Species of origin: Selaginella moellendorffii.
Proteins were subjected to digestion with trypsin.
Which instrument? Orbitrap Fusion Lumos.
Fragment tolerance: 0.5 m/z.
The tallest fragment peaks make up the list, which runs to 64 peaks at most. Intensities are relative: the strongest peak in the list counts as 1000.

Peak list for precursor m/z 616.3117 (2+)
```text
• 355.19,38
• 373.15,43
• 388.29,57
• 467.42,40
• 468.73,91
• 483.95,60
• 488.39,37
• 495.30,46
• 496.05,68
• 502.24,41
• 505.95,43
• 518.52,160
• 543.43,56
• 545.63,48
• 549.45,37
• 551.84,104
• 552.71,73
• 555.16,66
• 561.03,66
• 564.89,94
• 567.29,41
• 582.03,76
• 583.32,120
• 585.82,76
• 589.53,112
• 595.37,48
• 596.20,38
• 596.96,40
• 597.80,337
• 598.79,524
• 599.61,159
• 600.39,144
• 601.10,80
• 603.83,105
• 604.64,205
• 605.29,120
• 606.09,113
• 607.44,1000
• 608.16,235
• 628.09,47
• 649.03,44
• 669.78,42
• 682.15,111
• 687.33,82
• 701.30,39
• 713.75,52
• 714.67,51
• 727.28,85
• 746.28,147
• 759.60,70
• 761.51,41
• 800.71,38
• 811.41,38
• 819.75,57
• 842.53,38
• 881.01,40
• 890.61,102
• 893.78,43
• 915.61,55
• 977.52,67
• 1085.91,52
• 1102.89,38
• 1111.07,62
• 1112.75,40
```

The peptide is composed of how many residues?
The peptide is 10 residues long.

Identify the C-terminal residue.
Lysine, written K.

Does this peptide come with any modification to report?
No, none.

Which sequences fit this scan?
- ELVEQDKNEK - 99%

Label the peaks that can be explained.
518.52 is y4; 551.84 is y9²⁺; 607.44 is precursor-H2O²⁺; 761.51 is y6; 842.53 is b7; 890.61 is y7; 1102.89 is y9